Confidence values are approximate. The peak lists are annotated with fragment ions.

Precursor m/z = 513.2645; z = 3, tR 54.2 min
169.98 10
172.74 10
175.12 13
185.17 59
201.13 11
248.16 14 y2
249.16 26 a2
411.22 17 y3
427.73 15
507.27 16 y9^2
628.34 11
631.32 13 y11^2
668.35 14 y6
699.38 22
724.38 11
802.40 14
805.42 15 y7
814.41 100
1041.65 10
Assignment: IYTFHAHGVTYTK
Probability: 0.99
Other possibilities: none in contention
PTMs: none
Precursor mass error: -0.5 ppm
Protein's organism: Mus musculus
Neutral mass: 1536.772 Da
Order not fixed by the main ion series: I1-Y2, T3-F4, H5-A6, G8-T10, T12-K13

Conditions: In terms of species, the sample is from Mus musculus. Digestion: trypsin. Instrument: Orbitrap Exploris 480; fragmentation: HCD.